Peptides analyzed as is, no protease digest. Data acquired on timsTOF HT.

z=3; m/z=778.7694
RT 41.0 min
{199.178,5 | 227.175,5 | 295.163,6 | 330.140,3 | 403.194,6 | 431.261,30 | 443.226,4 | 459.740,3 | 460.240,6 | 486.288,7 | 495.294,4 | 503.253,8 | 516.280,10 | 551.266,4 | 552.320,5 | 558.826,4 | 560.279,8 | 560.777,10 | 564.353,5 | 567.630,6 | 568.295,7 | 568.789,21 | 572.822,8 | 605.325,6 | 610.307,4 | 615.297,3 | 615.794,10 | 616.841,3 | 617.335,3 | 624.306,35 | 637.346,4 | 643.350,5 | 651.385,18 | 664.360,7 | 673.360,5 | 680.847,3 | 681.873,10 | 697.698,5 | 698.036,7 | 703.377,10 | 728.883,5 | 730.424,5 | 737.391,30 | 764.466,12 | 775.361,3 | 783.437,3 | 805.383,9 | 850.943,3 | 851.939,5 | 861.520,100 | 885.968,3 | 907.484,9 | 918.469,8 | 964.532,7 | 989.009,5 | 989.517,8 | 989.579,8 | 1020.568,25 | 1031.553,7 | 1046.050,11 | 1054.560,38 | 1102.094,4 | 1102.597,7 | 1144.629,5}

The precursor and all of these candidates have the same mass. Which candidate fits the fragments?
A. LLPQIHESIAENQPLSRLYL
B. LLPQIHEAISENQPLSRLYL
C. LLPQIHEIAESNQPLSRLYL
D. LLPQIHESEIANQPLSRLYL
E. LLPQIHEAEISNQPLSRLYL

E, that is, LLPQIHEAEISNQPLSRLYL.

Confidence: very strong
Annotation: 295.163 y2, 564.353 y4, 651.385 y5, 764.466 y6, 861.520 y7, 431.261 y7²⁺, 989.579 y8, 495.294 y8²⁺, 552.320 y9²⁺, 1054.560 y18²⁺, 703.377 y18³⁺, 227.175 b2, 1031.553 b9, 516.280 b9²⁺, 1144.629 b10, 572.822 b10²⁺, 673.360 b12²⁺, 737.391 b13²⁺, 885.968 b16²⁺, 1020.568 b18²⁺, 1102.094 b19²⁺, 486.288 y8-H2O²⁺, 1046.050 y18-NH3²⁺, 1102.597 y19-NH3²⁺, 664.360 b12-H2O²⁺, 728.883 b13-NH3²⁺, 199.178 a2, 330.140 internal SNQ, 443.226 internal ISNQ, 730.424 internal PLSRLY